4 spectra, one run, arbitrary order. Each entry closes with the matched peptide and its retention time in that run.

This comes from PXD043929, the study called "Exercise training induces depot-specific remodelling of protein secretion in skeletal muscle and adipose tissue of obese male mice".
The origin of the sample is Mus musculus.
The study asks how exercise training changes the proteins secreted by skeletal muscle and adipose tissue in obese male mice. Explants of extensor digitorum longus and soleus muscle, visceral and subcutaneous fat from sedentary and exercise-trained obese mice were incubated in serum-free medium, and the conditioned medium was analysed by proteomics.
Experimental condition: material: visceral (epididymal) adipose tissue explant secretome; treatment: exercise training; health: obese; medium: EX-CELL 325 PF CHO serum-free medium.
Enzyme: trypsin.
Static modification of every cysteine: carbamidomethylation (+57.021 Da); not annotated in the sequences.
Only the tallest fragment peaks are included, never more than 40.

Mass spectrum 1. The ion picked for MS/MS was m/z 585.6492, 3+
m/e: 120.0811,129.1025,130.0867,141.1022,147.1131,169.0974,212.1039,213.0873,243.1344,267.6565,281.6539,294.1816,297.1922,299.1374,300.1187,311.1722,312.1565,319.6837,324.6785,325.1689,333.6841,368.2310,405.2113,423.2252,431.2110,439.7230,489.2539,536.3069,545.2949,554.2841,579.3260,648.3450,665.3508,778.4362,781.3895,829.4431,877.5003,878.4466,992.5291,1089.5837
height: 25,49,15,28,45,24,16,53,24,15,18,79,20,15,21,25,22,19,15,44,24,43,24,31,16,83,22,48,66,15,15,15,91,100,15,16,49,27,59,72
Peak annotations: [(147.1131, "y1"), (294.1816, "y2"), (423.2252, "y3"), (536.3069, "y4"), (665.3508, "y5"), (778.4362, "y6"), (877.5003, "y7"), (992.5291, "y8"), (1089.5837, "y9"), (545.2949, "y9++"), (829.4431, "y15++"), (169.0974, "b2"), (297.1922, "b3"), (368.2310, "b4"), (579.3260, "b6"), (333.6841, "b7++"), (439.7230, "b9++"), (489.2539, "b10++"), (129.1025, "y1-H2O"), (130.0867, "y1-NH3"), (405.2113, "y3-H2O"), (281.6539, "b6-NH3++"), (648.3450, "b7-H2O"), (324.6785, "b7-H2O++"), (325.1689, "b7-NH3++"), (431.2110, "b9-NH3++"), (141.1022, "a2"), (212.1039, "internal PN"), (213.0873, "internal PD"), (243.1344, "internal LE"), (299.1374, "internal PNS"), (300.1187, "internal SPD"), (312.1565, "internal PDV"), (554.2841, "internal PDVLE"), (120.0811, "Imm-F")]
Leading candidate: PAKAPNSPDVLEIEFK
ID confidence: 0.99
RT: 47.5 min

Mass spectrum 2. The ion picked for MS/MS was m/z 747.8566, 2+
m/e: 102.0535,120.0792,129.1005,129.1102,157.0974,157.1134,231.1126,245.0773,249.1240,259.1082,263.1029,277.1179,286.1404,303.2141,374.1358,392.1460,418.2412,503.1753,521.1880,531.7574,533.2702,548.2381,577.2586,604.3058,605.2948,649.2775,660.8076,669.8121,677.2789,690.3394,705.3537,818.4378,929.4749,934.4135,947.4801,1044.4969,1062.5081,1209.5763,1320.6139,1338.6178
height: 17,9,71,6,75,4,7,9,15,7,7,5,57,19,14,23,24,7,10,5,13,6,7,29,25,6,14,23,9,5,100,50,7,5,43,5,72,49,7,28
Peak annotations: [(303.2141, "y2"), (418.2412, "y3"), (533.2702, "y4"), (604.3058, "y5"), (705.3537, "y6"), (818.4378, "y7"), (947.4801, "y8"), (1062.5081, "y9"), (531.7574, "y9++"), (1209.5763, "y10"), (605.2948, "y10++"), (1338.6178, "y11"), (669.8121, "y11++"), (157.0974, "b2"), (286.1404, "b3"), (548.2381, "b5"), (677.2789, "b6"), (929.4749, "y8-H2O"), (1044.4969, "y9-H2O"), (1320.6139, "y11-H2O"), (660.8076, "y11-H2O++"), (129.1005, "a2"), (245.0773, "internal DE"), (249.1240, "internal EF-CO"), (259.1082, "internal EF-H2O"), (263.1029, "internal FD"), (277.1179, "internal EF"), (374.1358, "internal EFD-H2O"), (392.1460, "internal EFD"), (521.1880, "internal EFDE"), (120.0792, "Imm-F")]
Leading candidate: GVEFDEITADDRK
ID confidence: 0.99
RT: 43.9 min

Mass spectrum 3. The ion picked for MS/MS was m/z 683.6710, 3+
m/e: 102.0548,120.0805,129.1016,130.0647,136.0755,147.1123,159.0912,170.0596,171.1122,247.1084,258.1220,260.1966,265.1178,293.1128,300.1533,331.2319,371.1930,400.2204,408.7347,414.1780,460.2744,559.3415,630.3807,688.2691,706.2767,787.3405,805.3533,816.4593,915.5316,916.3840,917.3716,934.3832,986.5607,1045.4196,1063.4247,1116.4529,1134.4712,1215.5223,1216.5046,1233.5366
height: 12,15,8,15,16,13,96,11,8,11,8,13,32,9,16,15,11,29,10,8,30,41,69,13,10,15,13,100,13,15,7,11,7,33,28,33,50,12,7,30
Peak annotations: [(147.1123, "y1"), (260.1966, "y2"), (331.2319, "y3"), (460.2744, "y4"), (559.3415, "y5"), (630.3807, "y6"), (816.4593, "y7"), (408.7347, "y7++"), (915.5316, "y8"), (986.5607, "y9"), (293.1128, "b2"), (706.2767, "b5"), (805.3533, "b6"), (934.3832, "b7"), (1063.4247, "b8"), (1134.4712, "b9"), (1233.5366, "b10"), (129.1016, "y1-H2O"), (400.2204, "y7-NH3++"), (688.2691, "b5-H2O"), (787.3405, "b6-H2O"), (916.3840, "b7-H2O"), (1045.4196, "b8-H2O"), (1116.4529, "b9-H2O"), (1215.5223, "b10-H2O"), (102.0548, "a1"), (265.1178, "a2"), (171.1122, "internal AV"), (258.1220, "internal WA"), (300.1533, "internal EAV"), (371.1930, "internal AVEA"), (414.1780, "internal FEH"), (120.0805, "Imm-F"), (136.0755, "Imm-Y"), (159.0912, "Imm-W")]
Leading candidate: EYFEHVEEAVWAVEALK
ID confidence: 0.99
RT: 71.2 min

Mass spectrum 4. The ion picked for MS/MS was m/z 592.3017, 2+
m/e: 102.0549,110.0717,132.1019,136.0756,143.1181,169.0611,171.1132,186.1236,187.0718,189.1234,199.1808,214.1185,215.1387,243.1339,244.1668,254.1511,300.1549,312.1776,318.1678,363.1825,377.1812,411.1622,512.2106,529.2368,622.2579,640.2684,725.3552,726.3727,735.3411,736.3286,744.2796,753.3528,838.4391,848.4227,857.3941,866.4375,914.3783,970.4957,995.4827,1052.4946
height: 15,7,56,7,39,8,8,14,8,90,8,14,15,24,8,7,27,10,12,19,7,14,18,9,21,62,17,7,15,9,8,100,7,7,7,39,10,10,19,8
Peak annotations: [(132.1019, "y1"), (189.1234, "y2"), (318.1678, "y3"), (411.1622, "b4"), (512.2106, "b5"), (640.2684, "b6"), (753.3528, "b7"), (377.1812, "b7++"), (866.4375, "b8"), (995.4827, "b9"), (1052.4946, "b10"), (171.1132, "y2-H2O"), (300.1549, "y3-H2O"), (622.2579, "b6-H2O"), (735.3411, "b7-H2O"), (736.3286, "b7-NH3"), (848.4227, "b8-H2O"), (725.3552, "a7"), (838.4391, "a8"), (169.0611, "internal EG-H2O"), (187.0718, "internal EG"), (215.1387, "internal LE-CO"), (243.1339, "internal LE"), (102.0549, "Imm-E"), (110.0717, "Imm-H")]
Leading candidate: GDTHTQILEGL
ID confidence: 0.99
RT: 47.4 min